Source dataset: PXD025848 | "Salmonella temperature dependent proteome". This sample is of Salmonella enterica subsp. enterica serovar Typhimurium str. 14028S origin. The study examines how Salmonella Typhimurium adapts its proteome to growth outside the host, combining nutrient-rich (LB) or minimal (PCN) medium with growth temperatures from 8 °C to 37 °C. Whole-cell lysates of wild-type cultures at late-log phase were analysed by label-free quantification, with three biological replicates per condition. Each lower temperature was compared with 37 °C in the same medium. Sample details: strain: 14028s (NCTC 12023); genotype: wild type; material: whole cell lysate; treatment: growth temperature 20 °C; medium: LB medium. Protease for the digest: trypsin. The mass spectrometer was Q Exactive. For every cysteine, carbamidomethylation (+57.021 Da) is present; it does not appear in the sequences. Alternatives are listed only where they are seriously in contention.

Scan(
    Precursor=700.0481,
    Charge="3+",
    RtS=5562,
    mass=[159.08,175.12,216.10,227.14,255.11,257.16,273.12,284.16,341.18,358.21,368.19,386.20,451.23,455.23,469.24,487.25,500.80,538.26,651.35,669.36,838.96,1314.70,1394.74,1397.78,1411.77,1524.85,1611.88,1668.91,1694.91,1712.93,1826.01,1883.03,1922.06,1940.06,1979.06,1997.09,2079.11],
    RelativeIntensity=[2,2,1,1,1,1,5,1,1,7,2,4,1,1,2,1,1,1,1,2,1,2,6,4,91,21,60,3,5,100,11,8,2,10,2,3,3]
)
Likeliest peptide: TGGGLTSLPANEATLAARIER, firm, 99%
PTMs: none
Elemental formula: C88H152N28O31
Matched intensity: 95%
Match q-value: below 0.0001
Neutral mass: 2097.122 Da
Stretches of unproven order: A10-E12, A13-E20
Ions assigned: 1712.93: y16; 1411.77: y13; 1611.88: y15; 1524.85: y14; 1826.01: y17; 1940.06: y19; 1883.03: y18; 358.21: a5; 1394.74: y13-NH3; 273.12: b4; 1694.91: y16-H2O; 386.20: b5; 1997.09: y20; 1979.06: y20-H2O; 175.12: y1; 368.19: b5-H2O; 669.36: b8-H2O; 1314.70: y12; 1922.06: y19-H2O; 159.08: b2; 469.24: b6-H2O; 255.11: b4-H2O; 500.80: y9^2; 216.10: b3; 487.25: b6